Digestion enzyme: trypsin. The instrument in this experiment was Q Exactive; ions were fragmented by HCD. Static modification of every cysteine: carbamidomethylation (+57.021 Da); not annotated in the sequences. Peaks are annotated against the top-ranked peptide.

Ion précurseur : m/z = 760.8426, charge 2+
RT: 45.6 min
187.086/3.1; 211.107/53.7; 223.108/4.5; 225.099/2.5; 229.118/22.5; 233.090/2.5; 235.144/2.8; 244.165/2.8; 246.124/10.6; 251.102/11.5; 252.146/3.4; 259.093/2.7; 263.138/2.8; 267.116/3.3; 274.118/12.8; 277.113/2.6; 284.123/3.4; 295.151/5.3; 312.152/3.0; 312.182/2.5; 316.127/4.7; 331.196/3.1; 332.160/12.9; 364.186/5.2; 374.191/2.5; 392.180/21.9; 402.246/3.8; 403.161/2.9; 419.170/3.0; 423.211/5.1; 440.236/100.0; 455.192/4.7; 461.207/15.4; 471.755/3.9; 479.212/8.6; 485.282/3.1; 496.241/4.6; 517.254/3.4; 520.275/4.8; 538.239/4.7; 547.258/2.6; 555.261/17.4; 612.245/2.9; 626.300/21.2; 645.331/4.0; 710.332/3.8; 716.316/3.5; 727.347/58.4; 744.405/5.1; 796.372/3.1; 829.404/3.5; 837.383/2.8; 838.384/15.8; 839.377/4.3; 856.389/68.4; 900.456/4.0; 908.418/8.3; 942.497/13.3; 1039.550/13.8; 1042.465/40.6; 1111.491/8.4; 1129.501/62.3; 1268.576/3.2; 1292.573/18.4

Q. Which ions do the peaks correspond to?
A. 440.24 = y(4), 555.26 = y(5), 626.30 = y(6), 727.35 = y(7), 856.39 = y(8), 1042.47 = y(9), 1129.50 = y(10), 1292.57 = y(11), 229.12 = b(2), 392.18 = b(3), 479.21 = b(4), 295.15 = y(2)-17, 423.21 = y(4)-17, 538.24 = y(5)-17, 838.38 = y(8)-18, 1111.49 = y(10)-18, 211.11 = b(2)-18, 461.21 = b(4)-18, 364.19 = a(3), 223.11 = YS-28 internal, 233.09 = YS-18 internal, 235.14 = VY-28 internal, 246.12 = SW-28 internal, 251.10 = YS internal, 263.14 = VY internal, 274.12 = SW internal, 316.13 = WE internal, 403.16 = SWE internal

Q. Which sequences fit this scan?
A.
* [Acetyl]-SVYSWETADGAHR (prob. 99%)